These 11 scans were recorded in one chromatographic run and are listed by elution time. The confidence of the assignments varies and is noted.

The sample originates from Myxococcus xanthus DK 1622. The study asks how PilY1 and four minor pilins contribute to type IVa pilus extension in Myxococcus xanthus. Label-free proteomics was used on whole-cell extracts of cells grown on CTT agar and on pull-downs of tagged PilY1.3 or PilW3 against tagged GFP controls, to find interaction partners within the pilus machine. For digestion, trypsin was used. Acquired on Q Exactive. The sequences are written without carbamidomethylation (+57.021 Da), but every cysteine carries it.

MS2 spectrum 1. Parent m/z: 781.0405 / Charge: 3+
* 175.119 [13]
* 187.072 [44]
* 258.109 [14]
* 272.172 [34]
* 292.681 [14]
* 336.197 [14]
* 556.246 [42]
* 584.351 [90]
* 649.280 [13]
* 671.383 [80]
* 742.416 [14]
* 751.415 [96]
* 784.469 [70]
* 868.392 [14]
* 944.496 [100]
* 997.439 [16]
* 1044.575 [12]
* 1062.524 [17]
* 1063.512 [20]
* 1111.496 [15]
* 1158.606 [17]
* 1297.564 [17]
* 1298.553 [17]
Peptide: GEPERPAMEGQDVCLSPSKPR picked at isotope +1 - 99%
Theoretical neutral mass: 2339.0998 Da
Bond coverage: 11 of 20
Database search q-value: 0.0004
Stretches of unproven order: G1-E2, P3-M8, G10-Q11, P17-K19
Peaks accounted for:
y1 175.12
b2 187.07
y2 272.17
y5++ 292.68
y6++ 336.20
y5 584.35
b12++ 649.28
y6 671.38
y7 784.47
b8 868.39
y8 944.50
b9 997.44
y10 1158.61
b12 1297.56

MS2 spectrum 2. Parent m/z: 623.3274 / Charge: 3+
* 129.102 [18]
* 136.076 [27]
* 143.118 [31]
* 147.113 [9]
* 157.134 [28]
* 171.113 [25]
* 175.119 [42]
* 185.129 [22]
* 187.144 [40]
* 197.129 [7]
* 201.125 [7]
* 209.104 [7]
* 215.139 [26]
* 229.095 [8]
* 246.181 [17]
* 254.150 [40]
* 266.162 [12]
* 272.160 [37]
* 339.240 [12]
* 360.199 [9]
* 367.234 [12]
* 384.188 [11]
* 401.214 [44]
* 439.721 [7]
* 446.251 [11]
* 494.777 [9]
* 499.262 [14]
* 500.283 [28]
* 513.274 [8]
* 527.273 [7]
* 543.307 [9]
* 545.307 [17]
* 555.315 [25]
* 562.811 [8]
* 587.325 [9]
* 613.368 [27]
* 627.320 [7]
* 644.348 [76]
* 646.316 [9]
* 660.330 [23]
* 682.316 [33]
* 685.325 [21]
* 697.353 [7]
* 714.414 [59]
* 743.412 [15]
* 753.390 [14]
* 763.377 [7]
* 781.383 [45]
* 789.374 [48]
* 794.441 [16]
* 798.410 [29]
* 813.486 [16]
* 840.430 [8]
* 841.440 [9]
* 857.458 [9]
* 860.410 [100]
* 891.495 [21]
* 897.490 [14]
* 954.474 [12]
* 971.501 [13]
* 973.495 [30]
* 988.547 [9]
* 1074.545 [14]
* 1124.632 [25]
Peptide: QRVN[Deamidated]GELVNNVGNLANR - 99%
Theoretical neutral mass: 1866.9660 Da
Bond coverage: 10 of 16
Stretches of unproven order: Q1-N4, G5-E6, N13-L14, A15-N16
Peaks accounted for:
y1 175.12
y3 360.20
b4 499.26
y10-NH3++ 527.27
y5 587.33
y6-NH3 627.32
y6 644.35
b6 685.33
y7 743.41
b7-NH3 781.38
b7 798.41
y8-NH3 840.43
y8 857.46
y9-NH3 954.47
y9 971.50

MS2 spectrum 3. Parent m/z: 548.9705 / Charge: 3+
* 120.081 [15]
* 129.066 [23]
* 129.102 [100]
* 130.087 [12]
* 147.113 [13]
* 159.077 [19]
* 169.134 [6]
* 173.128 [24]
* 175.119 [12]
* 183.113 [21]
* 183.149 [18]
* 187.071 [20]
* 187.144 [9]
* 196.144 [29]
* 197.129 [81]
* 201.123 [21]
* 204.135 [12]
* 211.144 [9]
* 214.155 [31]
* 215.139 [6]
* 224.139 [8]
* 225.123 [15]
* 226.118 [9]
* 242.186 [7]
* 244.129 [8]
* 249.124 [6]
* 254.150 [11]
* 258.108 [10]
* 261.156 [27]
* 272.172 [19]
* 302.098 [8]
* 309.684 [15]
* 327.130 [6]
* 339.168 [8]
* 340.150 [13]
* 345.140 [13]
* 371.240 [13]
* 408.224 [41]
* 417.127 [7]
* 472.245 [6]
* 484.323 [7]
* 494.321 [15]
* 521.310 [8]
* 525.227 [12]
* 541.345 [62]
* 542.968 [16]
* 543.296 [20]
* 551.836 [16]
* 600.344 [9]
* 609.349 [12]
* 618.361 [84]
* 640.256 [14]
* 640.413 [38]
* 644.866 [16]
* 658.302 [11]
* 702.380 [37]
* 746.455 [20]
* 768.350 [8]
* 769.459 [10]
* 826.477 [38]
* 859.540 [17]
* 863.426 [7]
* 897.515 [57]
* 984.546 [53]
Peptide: QIN[Deamidated]ADDKLKPIFGGK - 99%
Theoretical neutral mass: 1643.8883 Da
Bond coverage: 13 of 14
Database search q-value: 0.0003
Stretches of unproven order: Q1-I2
Peaks accounted for:
imm F 120.08
y1-H2O 129.10
y1-NH3 130.09
y1 147.11
y2 204.14
a2 214.16
b2-H2O 224.14
b2-NH3 225.12
y3-NH3 244.13
y3 261.16
int N[Deamidated]AD 302.10
y6++ 309.68
b3-H2O 339.17
b3-NH3 340.15
y4 408.22
int N[Deamidated]ADD 417.13
y9++ 494.32
y5 521.31
b5-H2O 525.23
prec-H2O+++ 542.97
prec-NH3+++ 543.30
y10++ 551.84
y11-H2O++ 600.34
y11++ 609.35
y6 618.36
b6-H2O 640.26
y12++ 644.87
y13++ 702.38
y7 746.46
b7-H2O 768.35
y8 859.54

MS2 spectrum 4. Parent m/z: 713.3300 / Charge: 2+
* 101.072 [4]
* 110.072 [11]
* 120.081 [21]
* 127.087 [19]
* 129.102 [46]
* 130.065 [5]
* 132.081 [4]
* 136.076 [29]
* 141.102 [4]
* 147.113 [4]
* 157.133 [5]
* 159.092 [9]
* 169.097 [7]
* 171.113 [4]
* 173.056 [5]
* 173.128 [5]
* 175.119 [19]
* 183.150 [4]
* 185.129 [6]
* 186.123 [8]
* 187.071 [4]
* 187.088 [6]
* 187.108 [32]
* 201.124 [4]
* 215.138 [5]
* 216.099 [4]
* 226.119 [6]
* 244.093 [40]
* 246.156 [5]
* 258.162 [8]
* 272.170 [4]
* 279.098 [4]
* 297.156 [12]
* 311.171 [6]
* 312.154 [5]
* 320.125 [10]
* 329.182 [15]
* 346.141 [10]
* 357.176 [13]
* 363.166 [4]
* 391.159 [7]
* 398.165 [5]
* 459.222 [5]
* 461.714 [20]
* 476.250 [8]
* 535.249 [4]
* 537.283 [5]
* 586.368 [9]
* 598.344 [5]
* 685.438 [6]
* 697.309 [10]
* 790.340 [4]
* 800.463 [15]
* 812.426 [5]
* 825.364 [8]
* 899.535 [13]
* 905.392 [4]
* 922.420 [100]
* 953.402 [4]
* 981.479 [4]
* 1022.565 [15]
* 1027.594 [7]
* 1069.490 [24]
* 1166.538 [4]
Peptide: GN[Deamidated]ALFPQCGFSAR - 98%
Theoretical neutral mass: 1424.6507 Da
Bond coverage: 9 of 12
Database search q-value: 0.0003
Stretches of unproven order: G1-N2, G9-S11
Peaks accounted for:
imm Q 101.07
imm F 120.08
b2 173.06
y1 175.12
a3 216.10
b3 244.09
y2 246.16
a4 329.18
b4 357.18
int GFSA 363.17
y8++ 461.71
y9++ 535.25
y5 537.28
y6 697.31
y7 825.36
y8-NH3 905.39
y8 922.42
y9 1069.49

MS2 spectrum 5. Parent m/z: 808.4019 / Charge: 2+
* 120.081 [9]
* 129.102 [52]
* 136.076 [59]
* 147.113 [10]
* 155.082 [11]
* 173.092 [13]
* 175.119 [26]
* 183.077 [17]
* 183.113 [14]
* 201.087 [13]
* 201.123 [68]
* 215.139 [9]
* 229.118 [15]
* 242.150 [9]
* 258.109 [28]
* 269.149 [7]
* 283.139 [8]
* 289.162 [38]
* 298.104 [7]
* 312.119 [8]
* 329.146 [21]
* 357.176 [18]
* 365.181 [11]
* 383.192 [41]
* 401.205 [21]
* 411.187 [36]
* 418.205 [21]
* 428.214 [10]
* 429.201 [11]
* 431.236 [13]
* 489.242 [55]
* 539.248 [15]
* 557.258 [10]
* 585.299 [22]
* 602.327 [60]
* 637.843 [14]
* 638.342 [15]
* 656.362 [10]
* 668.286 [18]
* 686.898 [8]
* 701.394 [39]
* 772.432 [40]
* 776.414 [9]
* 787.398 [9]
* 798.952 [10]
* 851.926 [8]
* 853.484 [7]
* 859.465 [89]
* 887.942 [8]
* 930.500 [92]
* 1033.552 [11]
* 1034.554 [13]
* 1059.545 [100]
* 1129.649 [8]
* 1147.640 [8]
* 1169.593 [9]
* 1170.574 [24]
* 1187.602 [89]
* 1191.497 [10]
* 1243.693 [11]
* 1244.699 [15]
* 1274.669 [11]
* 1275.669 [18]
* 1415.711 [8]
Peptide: EAN[Deamidated]LQEASAVIAENR - 99%
Theoretical neutral mass: 1614.7849 Da
Bond coverage: 12 of 14
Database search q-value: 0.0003
Stretches of unproven order: E1-A2, N3-L4
Peaks accounted for:
a2 173.09
y1 175.12
b2-H2O 183.08
b2 201.09
int N[Deamidated]L-CO 201.12
int N[Deamidated]L 229.12
int LQ 242.15
int QE 258.11
y2 289.16
b3-H2O 298.10
int QEA 329.15
int N[Deamidated]LQ 357.18
a4 401.21
b4-H2O 411.19
y3 418.21
int AN[Deamidated]LQ 428.21
b4 429.20
y4 489.24
b5-H2O 539.25
b5 557.26
y5-NH3 585.30
y5 602.33
b6-H2O 668.29
y6 701.39
y7 772.43
y8 859.47
y9 930.50
y10 1059.55
y11-H2O 1169.59
y11-NH3 1170.57
y11 1187.60
y13 1415.71

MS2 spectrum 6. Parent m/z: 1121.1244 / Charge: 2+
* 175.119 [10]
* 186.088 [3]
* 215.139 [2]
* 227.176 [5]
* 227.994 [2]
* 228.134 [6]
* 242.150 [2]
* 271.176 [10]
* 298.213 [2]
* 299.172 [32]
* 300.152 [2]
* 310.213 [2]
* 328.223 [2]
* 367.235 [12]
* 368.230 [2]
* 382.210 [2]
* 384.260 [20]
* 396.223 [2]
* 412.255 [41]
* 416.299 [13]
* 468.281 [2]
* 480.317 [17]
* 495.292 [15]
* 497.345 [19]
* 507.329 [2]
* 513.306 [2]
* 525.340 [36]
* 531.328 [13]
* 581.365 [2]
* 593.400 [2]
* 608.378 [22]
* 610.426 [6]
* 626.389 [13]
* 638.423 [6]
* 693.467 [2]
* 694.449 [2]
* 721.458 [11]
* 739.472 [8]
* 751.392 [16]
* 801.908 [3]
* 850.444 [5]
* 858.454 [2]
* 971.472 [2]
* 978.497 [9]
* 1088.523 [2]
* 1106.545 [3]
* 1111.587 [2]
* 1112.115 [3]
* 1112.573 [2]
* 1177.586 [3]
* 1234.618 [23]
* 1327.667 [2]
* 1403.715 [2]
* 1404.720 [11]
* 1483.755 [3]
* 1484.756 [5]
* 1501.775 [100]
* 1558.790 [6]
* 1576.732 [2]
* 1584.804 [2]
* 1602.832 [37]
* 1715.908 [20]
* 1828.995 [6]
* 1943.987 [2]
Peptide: LGGALLLTPGIGAQGAGFDDLKR picked at isotope +1 - 99%
Theoretical neutral mass: 2239.2325 Da
Bond coverage: 14 of 22
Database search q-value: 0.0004
Stretches of unproven order: L1-G3, G10-I11, A13-Q14, G15-A16, G17-D19, L21-K22
Peaks accounted for:
y1 175.12
int QG 186.09
int LT 215.14
int LL 227.18
b3 228.13
int GAL 242.15
a4 271.18
int ALL 298.21
b4 299.17
int LLT-H2O 310.21
int LLT 328.22
a5 384.26
int PGIGA 396.22
b5 412.26
y3 416.30
a6 497.35
b6-H2O 507.33
b6 525.34
y4 531.33
a7 610.43
b7 638.42
b8-H2O 721.46
b8 739.47
y15++ 751.39
y16++ 801.91
y7 850.44
y17++ 858.45
y9 978.50
prec-NH3++ 1112.12
y11 1177.59
y12 1234.62
y14 1404.72
y15-H2O 1483.76
y15-NH3 1484.76
y15 1501.78
y16-H2O 1584.80
y16 1602.83
y17 1715.91
y18 1829.00

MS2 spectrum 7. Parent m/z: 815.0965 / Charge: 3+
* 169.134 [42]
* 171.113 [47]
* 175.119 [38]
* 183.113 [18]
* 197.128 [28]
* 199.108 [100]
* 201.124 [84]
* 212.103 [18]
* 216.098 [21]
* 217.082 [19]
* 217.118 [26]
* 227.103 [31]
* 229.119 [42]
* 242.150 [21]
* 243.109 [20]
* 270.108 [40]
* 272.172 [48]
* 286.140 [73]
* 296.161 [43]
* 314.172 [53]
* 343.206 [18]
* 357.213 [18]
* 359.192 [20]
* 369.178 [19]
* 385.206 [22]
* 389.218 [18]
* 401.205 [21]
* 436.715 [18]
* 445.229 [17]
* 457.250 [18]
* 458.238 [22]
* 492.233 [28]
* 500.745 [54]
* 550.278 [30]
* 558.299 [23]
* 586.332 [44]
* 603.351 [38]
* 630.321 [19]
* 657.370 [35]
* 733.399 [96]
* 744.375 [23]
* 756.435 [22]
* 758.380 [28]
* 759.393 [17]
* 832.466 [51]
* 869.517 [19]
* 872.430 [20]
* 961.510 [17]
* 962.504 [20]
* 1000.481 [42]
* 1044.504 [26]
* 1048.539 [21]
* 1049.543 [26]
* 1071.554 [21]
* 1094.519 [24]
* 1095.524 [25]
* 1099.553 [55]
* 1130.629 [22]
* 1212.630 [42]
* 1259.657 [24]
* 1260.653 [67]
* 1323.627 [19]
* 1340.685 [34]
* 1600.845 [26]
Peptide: SVRN[Deamidated]TAQNQVIQFLNTGVASPTP - 70%
Peaks accounted for:
y2-H2O 199.11
y2 217.12
int SPT 286.14
y3-H2O 296.16
y3 314.17
b3 343.21
int IQF 389.22
y4 401.21
b8++ 436.72
b4 458.24
b9-NH3++ 492.23
b9++ 500.75
b10++ 550.28
b6 630.32
b13++ 744.38
b7 758.38
b8 872.43
b9 1000.48
a10 1071.55
b10 1099.55
b11 1212.63
b12 1340.69
b14 1600.85

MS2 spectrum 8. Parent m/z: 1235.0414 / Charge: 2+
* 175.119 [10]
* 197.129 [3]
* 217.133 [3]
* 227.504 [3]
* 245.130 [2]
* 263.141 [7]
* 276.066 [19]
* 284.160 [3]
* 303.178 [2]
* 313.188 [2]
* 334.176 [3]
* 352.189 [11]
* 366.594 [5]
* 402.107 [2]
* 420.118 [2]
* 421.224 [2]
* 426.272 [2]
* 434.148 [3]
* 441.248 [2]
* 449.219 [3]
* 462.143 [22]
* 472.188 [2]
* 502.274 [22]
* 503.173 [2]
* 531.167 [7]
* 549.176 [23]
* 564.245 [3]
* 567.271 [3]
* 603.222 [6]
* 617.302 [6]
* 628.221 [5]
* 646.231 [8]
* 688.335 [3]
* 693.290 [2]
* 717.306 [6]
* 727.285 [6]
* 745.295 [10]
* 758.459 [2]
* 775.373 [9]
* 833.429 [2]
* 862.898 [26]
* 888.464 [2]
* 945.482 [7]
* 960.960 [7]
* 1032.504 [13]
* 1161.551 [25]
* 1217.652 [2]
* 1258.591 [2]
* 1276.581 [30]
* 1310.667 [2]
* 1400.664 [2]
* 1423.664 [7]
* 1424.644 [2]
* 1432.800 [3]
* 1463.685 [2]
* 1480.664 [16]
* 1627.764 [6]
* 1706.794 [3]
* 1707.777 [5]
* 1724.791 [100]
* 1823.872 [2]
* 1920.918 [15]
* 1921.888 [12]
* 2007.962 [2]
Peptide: CDWSPVPFGFN[Deamidated]ESGLSADAQQR - 99%
Theoretical neutral mass: 2468.0703 Da
Bond coverage: 19 of 21
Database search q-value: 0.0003
Stretches of unproven order: C1-D2, A19-Q20
Peaks accounted for:
y1 175.12
int PV 197.13
int PF-CO 217.13
int PF 245.13
b2 276.07
int SPV 284.16
y2 303.18
a3 434.15
int PVPF 441.25
int PFGF 449.22
b3 462.14
y4 502.27
b4-H2O 531.17
b4 549.18
int PFGFN[Deamidated] 564.25
y5 617.30
b5-H2O 628.22
b5 646.23
y6 688.34
int PFGFN[Deamidated]E 693.29
a6 717.31
b6-H2O 727.29
b6 745.30
y7 775.37
y16++ 862.90
y8 888.46
y9 945.48
y18++ 960.96
y10 1032.50
y11 1161.55
y12-H2O 1258.59
y12 1276.58
y13 1423.66
y14 1480.66
y15 1627.76
y16-H2O 1706.79
y16-NH3 1707.78
y16 1724.79
y17 1823.87
y18 1920.92
y19 2007.96

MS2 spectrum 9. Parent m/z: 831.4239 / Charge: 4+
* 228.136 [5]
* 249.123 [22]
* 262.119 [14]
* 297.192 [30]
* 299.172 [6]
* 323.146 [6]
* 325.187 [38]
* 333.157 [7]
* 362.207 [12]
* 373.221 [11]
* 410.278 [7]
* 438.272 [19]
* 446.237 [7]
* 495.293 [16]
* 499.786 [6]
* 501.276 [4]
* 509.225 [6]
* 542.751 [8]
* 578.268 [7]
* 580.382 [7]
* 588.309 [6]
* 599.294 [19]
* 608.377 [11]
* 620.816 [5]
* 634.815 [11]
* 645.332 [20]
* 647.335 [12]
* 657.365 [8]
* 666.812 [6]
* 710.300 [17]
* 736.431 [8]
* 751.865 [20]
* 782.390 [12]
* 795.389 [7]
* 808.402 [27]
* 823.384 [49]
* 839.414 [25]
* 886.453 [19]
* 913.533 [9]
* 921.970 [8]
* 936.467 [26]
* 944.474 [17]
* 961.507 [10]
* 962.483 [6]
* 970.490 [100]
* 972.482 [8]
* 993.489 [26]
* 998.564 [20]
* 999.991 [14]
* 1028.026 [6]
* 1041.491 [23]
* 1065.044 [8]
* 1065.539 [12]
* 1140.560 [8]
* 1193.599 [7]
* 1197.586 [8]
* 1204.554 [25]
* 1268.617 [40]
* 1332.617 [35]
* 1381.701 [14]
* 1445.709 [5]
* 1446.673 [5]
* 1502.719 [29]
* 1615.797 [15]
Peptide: AHNWSNIIGFGALPAGVLGIQYAMGHGSGAPTR picked at isotope +2 - 99%
Theoretical neutral mass: 3319.6673 Da
Bond coverage: 24 of 32
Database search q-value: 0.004
Stretches of unproven order: A1-N3, S5-N6, G16-V17, A23-M24, G29-A30, P31-R33
Peaks accounted for:
int NI 228.14
int GFG 262.12
int GIQ 299.17
b3 323.15
int PAGV 325.19
int GFGA 333.16
y3 373.22
int PAGVL 438.27
int PAGVLG 495.29
y5 501.28
b4 509.23
y6 588.31
b11++ 599.29
b12++ 634.82
y7 645.33
y20+++ 647.34
y13++ 666.81
b6 710.30
y15++ 751.87
y8 782.39
b16-NH3++ 795.39
y16++ 808.40
b7 823.38
y9 839.41
y18++ 886.45
y19++ 921.97
b8 936.47
y20++ 970.49
b9 993.49
y11 1041.49
b10 1140.56
b11 1197.59
y12 1204.55
b12 1268.62
y13 1332.62
b13 1381.70
y14 1445.71
y15 1502.72
y16 1615.80

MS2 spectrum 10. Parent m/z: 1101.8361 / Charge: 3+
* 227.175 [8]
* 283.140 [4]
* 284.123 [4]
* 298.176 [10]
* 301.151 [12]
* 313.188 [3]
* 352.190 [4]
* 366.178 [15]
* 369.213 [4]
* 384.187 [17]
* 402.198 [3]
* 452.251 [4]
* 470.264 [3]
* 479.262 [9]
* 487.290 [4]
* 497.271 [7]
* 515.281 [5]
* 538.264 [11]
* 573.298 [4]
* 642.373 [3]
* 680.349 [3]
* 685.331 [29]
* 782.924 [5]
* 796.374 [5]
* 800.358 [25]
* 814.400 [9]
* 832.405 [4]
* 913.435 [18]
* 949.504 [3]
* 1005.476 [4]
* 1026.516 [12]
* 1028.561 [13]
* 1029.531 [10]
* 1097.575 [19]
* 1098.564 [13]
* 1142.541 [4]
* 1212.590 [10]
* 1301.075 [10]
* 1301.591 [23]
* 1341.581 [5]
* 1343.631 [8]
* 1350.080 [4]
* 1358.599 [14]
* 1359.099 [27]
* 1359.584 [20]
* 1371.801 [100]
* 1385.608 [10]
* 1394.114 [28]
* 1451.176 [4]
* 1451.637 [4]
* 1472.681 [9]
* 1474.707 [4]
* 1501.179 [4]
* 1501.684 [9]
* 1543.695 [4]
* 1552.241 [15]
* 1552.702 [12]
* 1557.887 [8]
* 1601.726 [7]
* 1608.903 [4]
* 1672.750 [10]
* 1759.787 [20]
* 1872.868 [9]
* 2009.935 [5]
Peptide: AQTTLAN[Deamidated]GNFGTDHLSAEEMDALLDFSFER picked at isotope +2 - 85% or AQTTLANGN[Deamidated]FGTDHLSAEEMDALLDFSFER picked at isotope +2 - 5%
Theoretical neutral mass: 3300.4881 Da
Bond coverage: 19 of 29
Stretches of unproven order: A1-T3, G8-D13, S27-R30
Peaks accounted for, taking the likeliest candidate:
int LL 227.18
b3-H2O 283.14
b3-NH3 284.12
b3 301.15
int DHL 366.18
b4-H2O 384.19
b4 402.20
a5 487.29
b5-H2O 497.27
b5 515.28
y4 538.26
y5 685.33
y6 800.36
y7 913.44
y17++ 1005.48
y8 1026.52
y9 1097.58
y10 1212.59
y23++ 1301.08
y11 1343.63
y24-NH3++ 1350.08
y24++ 1358.60
y24++ isotope 1359.10
y25-NH3++ 1385.61
y25++ 1394.11
y12 1472.68
y27++ 1501.18
y27++ isotope 1501.68
y13 1601.73
y14 1672.75
y15 1759.79
y16 1872.87
y17 2009.94

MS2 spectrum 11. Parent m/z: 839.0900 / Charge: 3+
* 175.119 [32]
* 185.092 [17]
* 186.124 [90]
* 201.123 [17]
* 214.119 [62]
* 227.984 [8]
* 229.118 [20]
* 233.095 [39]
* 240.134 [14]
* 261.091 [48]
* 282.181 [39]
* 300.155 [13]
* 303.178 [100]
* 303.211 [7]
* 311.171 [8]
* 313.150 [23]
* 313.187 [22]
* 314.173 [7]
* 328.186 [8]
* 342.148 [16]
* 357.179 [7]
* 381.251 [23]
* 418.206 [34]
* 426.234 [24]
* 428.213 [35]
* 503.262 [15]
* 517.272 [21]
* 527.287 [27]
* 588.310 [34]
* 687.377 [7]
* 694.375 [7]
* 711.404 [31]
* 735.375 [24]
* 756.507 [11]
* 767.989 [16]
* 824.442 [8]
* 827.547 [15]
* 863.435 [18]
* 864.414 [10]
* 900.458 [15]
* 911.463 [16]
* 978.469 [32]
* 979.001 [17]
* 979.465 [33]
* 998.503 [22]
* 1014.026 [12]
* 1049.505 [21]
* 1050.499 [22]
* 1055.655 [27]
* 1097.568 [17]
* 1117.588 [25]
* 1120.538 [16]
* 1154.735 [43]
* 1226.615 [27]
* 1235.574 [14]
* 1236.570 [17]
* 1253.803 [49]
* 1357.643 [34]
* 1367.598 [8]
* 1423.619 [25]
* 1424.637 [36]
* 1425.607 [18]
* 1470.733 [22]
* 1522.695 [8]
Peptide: NVVDVLAPALVGMDAADQFAVDQR picked at isotope +1 - 85%
Theoretical neutral mass: 2513.2584 Da
Bond coverage: 18 of 23
Stretches of unproven order: N1-V2, L6-A7, P8-L10, G12-M13
Peaks accounted for:
y1 175.12
a2 186.12
b2 214.12
int APA 240.13
int LAP 282.18
y2 303.18
b3 313.19
int VVD 314.17
int DVL 328.19
int VLAP 381.25
y3 418.21
b4 428.21
y4 517.27
b5 527.29
y5 588.31
b7-NH3 694.38
b7 711.40
y6 735.38
y7 863.44
y8 978.47
y8 isotope 979.47
y9 1049.51
y10 1120.54
y11 1235.57
y11 isotope 1236.57
y13 1423.62
y14 1522.70